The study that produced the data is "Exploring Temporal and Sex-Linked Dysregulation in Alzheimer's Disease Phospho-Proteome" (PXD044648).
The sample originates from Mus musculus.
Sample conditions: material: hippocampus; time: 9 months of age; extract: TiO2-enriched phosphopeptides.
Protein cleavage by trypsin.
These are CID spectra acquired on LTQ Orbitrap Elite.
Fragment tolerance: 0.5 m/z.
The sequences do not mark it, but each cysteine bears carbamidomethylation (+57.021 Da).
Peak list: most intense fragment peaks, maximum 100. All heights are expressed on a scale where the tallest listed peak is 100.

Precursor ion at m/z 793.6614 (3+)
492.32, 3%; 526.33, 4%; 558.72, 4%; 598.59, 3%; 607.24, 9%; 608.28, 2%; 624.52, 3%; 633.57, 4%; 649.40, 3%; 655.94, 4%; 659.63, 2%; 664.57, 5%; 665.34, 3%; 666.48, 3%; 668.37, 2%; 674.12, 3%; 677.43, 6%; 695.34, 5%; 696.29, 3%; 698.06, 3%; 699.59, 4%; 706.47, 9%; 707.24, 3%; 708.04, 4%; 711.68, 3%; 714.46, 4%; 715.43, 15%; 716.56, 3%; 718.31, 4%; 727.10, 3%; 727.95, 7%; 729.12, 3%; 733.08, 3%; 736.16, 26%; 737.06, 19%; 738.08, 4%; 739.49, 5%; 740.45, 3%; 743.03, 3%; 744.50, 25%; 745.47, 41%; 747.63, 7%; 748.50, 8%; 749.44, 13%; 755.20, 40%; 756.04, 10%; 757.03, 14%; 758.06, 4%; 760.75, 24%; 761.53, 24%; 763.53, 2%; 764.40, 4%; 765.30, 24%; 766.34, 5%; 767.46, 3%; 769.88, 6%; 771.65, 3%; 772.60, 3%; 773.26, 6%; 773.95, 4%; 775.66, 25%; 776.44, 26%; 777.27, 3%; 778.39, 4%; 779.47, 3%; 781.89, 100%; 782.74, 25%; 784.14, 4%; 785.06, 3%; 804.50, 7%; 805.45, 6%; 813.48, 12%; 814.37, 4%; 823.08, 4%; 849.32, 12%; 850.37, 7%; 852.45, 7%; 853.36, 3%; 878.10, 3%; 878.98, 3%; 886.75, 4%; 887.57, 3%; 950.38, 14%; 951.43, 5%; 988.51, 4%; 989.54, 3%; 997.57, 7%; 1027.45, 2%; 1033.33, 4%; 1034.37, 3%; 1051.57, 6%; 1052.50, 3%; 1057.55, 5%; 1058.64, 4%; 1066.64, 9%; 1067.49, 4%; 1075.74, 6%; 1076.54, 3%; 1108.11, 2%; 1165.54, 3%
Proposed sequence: NDGVKESSES[Phospho]TNTTIEDEDTK - tentative, 40% or NDGVKESS[Phospho]ESTNTTIEDEDTK - doubtful, 25% or NDGVKES[Phospho]SESTNTTIEDEDTK - doubtful, 20% or NDGVKESSEST[Phospho]NTTIEDEDTK - doubtful, 15%
The doubt is over which residue is modified.
Fragment annotation (first sequence):
607.24 y5
608.28 y5 isotope
706.47 b13-18^2
715.43 b13^2
736.16 y6
757.03 b14-18^2
776.44 y14-98^2
781.89 y13^2
813.48 b15-18^2
849.32 y7
850.37 y7 isotope
950.38 y8
951.43 y8 isotope
1066.64 b19^2 or y19-18^2
1165.54 y10